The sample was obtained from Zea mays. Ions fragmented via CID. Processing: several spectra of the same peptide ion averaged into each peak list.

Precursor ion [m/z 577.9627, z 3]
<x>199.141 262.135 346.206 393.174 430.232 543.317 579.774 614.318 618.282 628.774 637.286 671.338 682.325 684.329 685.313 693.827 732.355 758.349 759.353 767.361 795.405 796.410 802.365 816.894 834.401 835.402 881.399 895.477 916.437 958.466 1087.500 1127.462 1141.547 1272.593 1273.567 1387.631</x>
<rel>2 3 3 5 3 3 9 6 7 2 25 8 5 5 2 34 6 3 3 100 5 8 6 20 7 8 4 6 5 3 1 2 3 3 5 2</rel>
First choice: VVFLDAERPSPQMDK
Confidence: secure
Formula: C76H122N20O24S
Theoretical neutral mass: 1730.8662 Da
Backbone bonds with an ion: 11 of 14
Order not fixed by the main ion series: P9-S10, P11-Q12, D14-K15
Peak annotations: b2 199.141, y2 262.135, b3 346.206, y3 393.174, y10^2 579.774, y5 618.282, y11-NH3^2 628.774, y11^2 637.286, y12-NH3^2 685.313, y12^2 693.827, y13-H2O^2 758.349, y13^2 767.361, y7 802.365, y14^2 816.894, y8 958.466, y9 1087.500, y11 1273.567